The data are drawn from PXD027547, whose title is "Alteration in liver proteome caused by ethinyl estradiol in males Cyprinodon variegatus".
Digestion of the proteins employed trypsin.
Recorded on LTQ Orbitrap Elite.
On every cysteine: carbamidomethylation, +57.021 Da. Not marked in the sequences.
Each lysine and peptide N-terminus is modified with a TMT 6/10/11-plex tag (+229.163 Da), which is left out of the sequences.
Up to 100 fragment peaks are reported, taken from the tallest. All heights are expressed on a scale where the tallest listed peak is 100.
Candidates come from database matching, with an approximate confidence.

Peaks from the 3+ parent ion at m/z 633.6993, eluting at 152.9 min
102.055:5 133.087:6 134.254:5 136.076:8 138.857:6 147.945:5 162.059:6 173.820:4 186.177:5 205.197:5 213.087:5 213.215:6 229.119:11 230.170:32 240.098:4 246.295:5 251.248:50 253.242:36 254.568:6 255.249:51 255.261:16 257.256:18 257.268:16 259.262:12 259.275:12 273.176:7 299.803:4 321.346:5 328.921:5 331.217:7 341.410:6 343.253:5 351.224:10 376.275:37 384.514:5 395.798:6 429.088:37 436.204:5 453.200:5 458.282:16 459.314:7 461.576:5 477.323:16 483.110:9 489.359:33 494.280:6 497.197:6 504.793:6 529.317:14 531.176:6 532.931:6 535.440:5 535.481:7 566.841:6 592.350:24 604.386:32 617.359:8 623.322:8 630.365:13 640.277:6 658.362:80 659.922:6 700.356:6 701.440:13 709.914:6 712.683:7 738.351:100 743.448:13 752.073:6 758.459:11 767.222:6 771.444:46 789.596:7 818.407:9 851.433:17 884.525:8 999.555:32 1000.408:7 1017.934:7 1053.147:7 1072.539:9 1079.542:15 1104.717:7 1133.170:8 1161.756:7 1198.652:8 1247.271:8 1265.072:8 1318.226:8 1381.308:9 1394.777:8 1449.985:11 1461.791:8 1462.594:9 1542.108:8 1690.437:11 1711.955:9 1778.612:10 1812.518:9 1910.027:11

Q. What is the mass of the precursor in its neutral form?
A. Computed: 1898.076 Da. Method: (m/z − 1.00728) × 3.

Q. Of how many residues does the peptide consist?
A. The peptide has 14 residues.

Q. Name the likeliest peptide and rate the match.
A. IDAELLDAAGPN(+0.98)LK
Match confidence: 99%

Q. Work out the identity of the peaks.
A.
  376.28 y1 +K
  489.36 y2 +L
  604.39 y3 +N(+0.98)
  701.44 y4 +P
  351.22 y4^2
  758.46 y5 +G
  343.25 b1 +I
  458.28 b2 +D
  529.32 b3 +A
  658.36 b4 +E
  771.44 b5 +L
  884.53 b6 +L
  999.56 b7 +D
  1198.65 b10 +AAG
  630.37 a4
  743.45 a5
  102.06 imm E
  230.17 tag ion

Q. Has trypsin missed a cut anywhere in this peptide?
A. The peptide contains none.

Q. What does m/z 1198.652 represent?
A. That peak, m/z 1198.652, is b10: the first 10 residues (IDAELLDAAG), charge 1+.